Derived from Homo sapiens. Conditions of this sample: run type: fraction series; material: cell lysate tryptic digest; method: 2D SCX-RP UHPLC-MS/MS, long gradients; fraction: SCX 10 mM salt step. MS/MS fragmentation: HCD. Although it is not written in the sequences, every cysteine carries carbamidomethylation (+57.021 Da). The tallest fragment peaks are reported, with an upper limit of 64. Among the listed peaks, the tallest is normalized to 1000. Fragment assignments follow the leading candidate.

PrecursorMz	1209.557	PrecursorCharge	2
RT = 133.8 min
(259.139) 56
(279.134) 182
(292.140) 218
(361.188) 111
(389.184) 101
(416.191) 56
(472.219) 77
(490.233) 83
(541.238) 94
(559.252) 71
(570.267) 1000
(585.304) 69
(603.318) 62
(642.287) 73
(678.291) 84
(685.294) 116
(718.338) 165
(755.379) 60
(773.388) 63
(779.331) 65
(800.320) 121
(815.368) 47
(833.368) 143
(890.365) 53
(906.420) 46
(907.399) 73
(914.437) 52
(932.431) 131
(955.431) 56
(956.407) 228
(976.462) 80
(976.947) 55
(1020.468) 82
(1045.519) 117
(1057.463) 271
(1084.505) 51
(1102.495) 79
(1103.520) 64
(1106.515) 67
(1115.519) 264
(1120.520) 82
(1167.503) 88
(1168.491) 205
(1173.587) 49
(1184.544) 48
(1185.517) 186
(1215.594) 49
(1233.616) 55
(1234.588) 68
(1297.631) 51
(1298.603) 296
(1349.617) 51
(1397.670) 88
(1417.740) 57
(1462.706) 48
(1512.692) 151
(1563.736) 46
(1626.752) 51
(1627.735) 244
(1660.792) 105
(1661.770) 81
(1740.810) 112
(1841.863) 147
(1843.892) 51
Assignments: y5 570.267; y12 1298.603; y10 1057.463; y21²⁺ 1115.519; y15 1627.735; y9 956.407; int. PGH 292.140; y11-NH3 1168.491; y11 1185.517; y2 279.134; y14 1512.692; y17 1841.863; y7 800.320; y6 685.294; y16 1740.810; int. PSGF 389.184; y11-H2O 1167.503; y13 1397.670; int. PSGFT 490.233; b11 1120.520; b6-H2O 559.252; y21-H2O²⁺ 1106.515; b8-H2O 773.388; int. PSGFTL 603.318; y3 416.191; b12-H2O 1215.594; b14 1462.706; b9 906.420
Matches:
- STPSGFTLDDVIQTGVDN(deam)PGHPY (99%)
PTMs: deamidation on N18; Elemental formula: C106H156N26O39; Calculated mass: 2417.1023 Da; Share of listed intensity explained: 64%; Cleavages seen: 15 of 22; Source protein: Creatine kinase B-type (CKB, P12277); Position in protein: 46-68; Organism: Homo sapiens; Neutral mass: 2417.099 Da; Stretches of unproven order: S1-T2, P3-F6, G15-V16, P19-G20, P22-Y23